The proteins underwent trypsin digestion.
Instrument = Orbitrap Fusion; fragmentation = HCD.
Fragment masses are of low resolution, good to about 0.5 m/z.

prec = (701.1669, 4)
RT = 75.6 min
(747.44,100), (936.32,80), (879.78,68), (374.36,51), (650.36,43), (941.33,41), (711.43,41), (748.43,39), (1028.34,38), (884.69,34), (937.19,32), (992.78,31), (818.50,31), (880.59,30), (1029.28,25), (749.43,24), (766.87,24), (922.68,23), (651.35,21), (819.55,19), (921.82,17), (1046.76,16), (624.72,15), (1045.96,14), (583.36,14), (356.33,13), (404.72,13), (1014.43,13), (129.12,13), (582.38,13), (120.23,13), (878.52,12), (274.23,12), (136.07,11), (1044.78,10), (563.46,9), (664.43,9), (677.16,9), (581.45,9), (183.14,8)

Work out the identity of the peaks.
747.44 y7+
936.32 b16++
879.78 b15++
374.36 y7++
650.36 y6+
941.33 y17++
711.43 b6+
748.43 y7+ M+1
1028.34 b18++
884.69 y16++
992.78 b17++
818.50 y8+
766.87 b13++
651.35 y6+ M+1
819.55 y8+ M+1
624.72 b16+++
1045.96 y19++
583.36 b5+
356.33 b6++
404.72 b7++
563.46 y5+

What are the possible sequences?
1. LREALQPLLTQRLPQLLAPSSTSLR - 0.99